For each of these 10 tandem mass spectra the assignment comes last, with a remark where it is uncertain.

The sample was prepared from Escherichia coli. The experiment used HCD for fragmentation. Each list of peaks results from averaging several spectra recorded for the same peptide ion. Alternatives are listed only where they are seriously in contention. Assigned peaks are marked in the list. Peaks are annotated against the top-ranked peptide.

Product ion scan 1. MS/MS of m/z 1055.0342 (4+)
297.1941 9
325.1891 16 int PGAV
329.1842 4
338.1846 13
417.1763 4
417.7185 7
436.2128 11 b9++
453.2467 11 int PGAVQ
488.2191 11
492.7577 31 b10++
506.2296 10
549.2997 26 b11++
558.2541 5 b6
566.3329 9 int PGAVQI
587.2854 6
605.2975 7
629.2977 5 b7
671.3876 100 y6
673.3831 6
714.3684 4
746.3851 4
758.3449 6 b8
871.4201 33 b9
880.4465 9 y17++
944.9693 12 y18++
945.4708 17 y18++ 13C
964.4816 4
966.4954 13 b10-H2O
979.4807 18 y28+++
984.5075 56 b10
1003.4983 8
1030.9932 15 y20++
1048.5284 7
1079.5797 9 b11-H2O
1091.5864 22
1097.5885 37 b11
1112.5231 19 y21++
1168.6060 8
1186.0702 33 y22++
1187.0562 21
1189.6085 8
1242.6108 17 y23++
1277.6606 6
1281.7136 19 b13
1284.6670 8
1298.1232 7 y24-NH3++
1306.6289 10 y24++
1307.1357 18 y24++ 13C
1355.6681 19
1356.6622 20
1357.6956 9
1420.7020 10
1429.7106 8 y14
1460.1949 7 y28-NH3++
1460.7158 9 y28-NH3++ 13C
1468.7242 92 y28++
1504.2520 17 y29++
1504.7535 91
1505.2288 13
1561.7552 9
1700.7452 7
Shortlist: {"EGGDKAAELLLLAPGAVQIFYGDESSRPFGPTGSDPLQGTR": "90%"}
Modified residues: none; Calculated monoisotopic mass: 4216.1077 Da; Share of listed intensity explained: 66%

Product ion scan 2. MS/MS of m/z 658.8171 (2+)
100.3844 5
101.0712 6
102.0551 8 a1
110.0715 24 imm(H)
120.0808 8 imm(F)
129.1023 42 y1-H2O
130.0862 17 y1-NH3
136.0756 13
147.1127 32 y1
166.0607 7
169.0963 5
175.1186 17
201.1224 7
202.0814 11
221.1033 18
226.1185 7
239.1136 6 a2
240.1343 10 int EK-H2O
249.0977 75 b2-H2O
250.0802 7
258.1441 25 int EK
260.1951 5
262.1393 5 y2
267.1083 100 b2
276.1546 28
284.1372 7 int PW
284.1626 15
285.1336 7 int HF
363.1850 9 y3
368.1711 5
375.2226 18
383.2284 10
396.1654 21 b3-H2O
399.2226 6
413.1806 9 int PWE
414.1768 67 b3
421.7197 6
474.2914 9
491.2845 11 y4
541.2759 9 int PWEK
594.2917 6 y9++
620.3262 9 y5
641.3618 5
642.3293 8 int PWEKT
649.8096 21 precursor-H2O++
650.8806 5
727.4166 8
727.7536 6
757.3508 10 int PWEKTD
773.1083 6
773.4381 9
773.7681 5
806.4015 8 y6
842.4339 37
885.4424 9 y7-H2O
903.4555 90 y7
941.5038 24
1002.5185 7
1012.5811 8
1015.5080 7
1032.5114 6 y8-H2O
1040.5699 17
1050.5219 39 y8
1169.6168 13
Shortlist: {"EHFPWEKTDK": "99%"}
Modified residues: none; Calculated monoisotopic mass: 1315.6197 Da; Share of listed intensity explained: 66%

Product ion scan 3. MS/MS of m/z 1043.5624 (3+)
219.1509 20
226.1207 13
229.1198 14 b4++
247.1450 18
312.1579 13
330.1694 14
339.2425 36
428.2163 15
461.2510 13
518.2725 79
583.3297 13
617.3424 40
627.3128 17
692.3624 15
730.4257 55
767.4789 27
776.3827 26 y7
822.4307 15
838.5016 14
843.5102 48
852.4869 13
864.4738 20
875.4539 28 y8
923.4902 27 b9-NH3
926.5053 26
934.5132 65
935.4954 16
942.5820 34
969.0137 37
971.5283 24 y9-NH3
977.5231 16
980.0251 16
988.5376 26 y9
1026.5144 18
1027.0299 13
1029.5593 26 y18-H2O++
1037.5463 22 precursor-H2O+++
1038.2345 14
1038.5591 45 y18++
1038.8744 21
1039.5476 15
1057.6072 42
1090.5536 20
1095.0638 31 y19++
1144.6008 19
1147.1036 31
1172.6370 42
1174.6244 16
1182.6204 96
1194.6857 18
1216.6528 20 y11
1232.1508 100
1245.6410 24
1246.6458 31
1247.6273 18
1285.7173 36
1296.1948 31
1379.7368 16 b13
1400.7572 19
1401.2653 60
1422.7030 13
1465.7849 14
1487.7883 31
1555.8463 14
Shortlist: {"DVKNVLGLTLPQTLEQYDIIVTQDDAVK": "90%"}
Modified residues: none; Calculated monoisotopic mass: 3127.6653 Da; Share of listed intensity explained: 17%

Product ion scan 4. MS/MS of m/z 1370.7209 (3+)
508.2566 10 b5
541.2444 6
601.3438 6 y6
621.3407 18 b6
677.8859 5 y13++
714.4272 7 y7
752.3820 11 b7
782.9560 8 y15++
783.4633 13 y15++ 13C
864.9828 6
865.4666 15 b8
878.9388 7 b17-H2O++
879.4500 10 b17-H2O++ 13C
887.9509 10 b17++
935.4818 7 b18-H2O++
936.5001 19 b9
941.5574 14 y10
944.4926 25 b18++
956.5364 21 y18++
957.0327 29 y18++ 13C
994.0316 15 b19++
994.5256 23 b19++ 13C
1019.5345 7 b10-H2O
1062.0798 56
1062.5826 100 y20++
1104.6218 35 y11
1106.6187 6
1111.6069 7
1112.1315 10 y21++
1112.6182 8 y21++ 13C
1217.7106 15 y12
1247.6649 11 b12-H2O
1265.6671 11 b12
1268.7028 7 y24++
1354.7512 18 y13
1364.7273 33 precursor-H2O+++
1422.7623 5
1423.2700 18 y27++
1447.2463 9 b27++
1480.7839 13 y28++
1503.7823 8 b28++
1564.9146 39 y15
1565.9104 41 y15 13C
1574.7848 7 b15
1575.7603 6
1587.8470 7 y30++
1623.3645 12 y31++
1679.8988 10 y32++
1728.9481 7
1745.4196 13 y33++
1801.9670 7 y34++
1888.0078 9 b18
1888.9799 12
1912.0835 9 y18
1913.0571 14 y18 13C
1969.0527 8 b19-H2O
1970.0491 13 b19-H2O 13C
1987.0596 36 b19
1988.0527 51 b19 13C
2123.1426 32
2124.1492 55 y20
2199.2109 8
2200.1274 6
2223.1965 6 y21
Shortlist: {"EGLAHLMLATLDHGDTVLVPN[Deamidated]PSYPIHIYGAVIAGAQVR": "99%"}
Modified residues: deamidation on N21; Calculated monoisotopic mass: 4109.1408 Da; Share of listed intensity explained: 85%

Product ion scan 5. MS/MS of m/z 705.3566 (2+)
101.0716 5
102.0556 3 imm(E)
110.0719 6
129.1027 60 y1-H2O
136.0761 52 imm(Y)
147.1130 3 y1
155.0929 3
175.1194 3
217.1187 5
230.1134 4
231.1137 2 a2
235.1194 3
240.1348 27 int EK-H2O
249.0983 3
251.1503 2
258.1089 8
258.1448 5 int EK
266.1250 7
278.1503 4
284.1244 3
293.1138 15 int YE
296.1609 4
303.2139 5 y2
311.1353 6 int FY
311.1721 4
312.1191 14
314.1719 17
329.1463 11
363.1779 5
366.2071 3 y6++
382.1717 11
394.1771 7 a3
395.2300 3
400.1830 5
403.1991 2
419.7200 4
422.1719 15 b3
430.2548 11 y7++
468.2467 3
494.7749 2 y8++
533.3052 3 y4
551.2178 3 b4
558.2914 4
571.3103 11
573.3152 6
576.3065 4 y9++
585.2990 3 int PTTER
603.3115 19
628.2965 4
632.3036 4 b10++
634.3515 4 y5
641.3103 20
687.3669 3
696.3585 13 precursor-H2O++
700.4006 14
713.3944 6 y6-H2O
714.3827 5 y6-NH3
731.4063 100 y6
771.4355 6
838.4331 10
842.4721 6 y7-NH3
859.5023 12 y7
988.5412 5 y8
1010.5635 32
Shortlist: {"E[Glu->pyro-Glu]FYEKPTTERK": "99%"}
Modified residues: cyclisation to pyroglutamate on E1; Calculated monoisotopic mass: 1408.6987 Da; Share of listed intensity explained: 59%

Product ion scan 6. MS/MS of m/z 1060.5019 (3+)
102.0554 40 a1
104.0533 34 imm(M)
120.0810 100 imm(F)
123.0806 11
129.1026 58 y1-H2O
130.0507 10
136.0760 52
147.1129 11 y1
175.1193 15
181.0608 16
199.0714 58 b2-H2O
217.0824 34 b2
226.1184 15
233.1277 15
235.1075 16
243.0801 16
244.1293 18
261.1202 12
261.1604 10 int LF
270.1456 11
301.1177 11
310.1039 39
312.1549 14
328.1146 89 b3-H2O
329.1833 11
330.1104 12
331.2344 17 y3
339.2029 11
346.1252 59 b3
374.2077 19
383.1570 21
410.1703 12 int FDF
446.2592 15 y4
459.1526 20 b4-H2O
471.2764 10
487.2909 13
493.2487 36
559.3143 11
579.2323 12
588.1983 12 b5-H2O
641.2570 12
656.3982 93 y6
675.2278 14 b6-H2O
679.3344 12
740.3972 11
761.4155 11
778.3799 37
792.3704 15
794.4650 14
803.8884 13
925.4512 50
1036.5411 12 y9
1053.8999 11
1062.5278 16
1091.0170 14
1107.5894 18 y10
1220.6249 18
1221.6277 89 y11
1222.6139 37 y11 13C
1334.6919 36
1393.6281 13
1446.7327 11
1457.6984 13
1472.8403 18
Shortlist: {"ESEMESLSLLFDFAN[Deamidated]MINANEHPIDALK": "80%", "ESEMESLSLLFDFANMIN[Deamidated]ANEHPIDALK": "10%"}
Positional isomers that this scan does not fully resolve.

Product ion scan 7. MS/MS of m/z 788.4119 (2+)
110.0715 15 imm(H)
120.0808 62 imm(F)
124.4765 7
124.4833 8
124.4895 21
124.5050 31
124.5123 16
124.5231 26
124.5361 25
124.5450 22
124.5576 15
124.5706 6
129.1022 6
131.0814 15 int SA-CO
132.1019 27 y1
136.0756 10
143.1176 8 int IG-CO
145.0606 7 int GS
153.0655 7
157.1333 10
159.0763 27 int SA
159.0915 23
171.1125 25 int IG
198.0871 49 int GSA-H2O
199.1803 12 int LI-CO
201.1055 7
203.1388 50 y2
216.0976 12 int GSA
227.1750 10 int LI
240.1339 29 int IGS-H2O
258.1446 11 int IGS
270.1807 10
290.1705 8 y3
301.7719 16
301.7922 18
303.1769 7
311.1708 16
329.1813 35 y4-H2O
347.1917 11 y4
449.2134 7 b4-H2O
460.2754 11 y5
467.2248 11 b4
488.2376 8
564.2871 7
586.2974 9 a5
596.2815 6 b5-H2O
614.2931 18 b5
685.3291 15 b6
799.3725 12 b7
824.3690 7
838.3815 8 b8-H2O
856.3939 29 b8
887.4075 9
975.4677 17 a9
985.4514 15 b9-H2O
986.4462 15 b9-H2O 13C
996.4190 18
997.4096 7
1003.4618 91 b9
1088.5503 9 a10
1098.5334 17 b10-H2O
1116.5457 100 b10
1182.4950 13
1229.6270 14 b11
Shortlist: {"ELSHFANGFLIGSAL": "99%"}
Modified residues: none; Calculated monoisotopic mass: 1574.8093 Da; Share of listed intensity explained: 68%

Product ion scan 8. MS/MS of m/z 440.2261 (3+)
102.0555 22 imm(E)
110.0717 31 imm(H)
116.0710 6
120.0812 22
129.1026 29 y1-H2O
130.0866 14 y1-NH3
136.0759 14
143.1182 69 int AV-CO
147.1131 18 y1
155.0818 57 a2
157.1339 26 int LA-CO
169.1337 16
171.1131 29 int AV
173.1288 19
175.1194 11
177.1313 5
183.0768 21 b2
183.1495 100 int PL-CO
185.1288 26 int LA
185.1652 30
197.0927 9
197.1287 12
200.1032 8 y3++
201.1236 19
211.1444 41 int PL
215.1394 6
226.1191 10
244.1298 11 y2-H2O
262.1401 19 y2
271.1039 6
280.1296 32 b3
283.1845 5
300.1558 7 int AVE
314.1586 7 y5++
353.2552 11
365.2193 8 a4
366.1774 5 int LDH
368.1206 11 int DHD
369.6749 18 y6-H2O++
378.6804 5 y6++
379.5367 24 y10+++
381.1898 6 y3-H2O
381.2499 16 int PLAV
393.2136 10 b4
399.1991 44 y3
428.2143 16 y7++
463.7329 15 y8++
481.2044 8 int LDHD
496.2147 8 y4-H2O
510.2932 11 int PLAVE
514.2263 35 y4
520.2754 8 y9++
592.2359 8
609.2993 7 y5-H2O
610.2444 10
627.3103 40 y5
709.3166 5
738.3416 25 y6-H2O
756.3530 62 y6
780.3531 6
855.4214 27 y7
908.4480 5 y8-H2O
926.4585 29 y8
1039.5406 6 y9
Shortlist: {"E[Glu->pyro-Glu]APLAVELDHDK": "99%"}
Modified residues: cyclisation to pyroglutamate on E1; Calculated monoisotopic mass: 1317.6565 Da; Share of listed intensity explained: 82%

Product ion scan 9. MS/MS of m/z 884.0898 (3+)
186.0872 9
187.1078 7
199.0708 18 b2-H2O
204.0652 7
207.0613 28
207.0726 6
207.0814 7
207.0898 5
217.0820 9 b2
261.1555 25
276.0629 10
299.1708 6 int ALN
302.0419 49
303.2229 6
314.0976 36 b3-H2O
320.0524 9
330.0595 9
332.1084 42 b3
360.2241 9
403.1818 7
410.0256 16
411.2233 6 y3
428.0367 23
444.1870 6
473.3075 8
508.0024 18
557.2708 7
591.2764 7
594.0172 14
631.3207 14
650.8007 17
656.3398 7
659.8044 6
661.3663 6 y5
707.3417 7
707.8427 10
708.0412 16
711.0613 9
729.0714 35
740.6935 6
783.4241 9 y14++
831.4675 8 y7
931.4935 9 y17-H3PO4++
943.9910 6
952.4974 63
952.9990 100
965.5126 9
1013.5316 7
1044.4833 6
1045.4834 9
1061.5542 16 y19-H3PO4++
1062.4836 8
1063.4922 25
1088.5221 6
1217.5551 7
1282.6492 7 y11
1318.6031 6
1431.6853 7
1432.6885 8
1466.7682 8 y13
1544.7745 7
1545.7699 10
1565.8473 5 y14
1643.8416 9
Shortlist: {"DTDVPYS[Phospho]NIVALNEHAAVLHYTK": "85%", "DTDVPY[Phospho]SNIVALNEHAAVLHYTK": "5%"}
Positional isomers that this scan does not fully resolve.
Modified residues: phosphorylation on S7; Calculated monoisotopic mass: 2649.2476 Da; Share of listed intensity explained: 21%

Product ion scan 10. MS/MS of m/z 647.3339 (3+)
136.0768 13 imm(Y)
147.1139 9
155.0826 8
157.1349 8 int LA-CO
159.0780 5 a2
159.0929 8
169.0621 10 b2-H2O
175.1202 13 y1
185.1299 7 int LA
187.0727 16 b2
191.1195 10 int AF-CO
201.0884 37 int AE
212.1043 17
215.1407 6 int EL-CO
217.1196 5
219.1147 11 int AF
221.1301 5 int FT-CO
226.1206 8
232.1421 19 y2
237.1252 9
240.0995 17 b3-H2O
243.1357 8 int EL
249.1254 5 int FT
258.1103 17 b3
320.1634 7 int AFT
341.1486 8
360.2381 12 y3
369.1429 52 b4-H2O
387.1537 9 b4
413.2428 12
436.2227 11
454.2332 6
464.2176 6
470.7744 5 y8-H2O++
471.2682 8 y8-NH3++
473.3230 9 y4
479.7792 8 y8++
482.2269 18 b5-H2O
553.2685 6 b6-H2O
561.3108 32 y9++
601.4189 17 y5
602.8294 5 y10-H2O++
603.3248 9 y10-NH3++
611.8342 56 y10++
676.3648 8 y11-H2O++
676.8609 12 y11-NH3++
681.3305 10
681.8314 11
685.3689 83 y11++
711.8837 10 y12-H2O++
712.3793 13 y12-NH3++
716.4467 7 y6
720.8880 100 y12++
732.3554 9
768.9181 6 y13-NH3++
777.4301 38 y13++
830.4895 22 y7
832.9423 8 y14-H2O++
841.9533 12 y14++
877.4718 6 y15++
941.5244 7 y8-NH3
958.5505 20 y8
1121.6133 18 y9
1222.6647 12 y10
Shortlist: {"EGAELAFTYQNDKLKGR": "99%"}
Modified residues: none; Calculated monoisotopic mass: 1938.9799 Da; Share of listed intensity explained: 86%